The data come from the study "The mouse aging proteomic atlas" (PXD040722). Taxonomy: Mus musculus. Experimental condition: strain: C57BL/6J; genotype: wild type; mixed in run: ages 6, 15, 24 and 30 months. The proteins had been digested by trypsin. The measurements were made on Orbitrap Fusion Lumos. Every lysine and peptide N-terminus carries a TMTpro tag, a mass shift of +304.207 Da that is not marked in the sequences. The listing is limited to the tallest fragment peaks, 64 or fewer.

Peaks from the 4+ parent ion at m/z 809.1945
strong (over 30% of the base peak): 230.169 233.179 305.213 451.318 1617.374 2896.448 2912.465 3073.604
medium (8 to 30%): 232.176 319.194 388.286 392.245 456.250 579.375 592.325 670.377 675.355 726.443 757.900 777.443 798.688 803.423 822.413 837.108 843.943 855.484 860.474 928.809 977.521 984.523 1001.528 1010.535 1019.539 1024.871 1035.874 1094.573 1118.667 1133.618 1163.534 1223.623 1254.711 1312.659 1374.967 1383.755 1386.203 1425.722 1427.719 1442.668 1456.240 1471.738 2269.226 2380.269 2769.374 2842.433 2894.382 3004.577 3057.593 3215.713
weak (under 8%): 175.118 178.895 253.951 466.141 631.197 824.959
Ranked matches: {"SAETEKEMATMKEEFQK": 0.99}
Molecular formula: C116[13C]28H237N25[15N]8O44S2 | Monoisotopic mass: 3232.7466 Da | Bond coverage: 13 of 16 | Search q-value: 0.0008 | Neutral mass: 3232.749 Da | Residues the ladder does not order: A2-E3, T4-E5, M11-K12
Peak identities:
m/z 1617.374: p^2+
m/z 451.318: y1
m/z 305.213: whole tag
m/z 726.443: y3
m/z 855.484: y4
m/z 392.245: b1
m/z 579.375: y2
m/z 1383.755: b7
m/z 984.523: y5
m/z 592.325: b3
m/z 1254.711: b6
m/z 757.900: b8^2+
m/z 822.413: b5
m/z 843.943: b10^2+
m/z 860.474: y9^2+
m/z 675.355: b4-18
m/z 824.959: y8^2+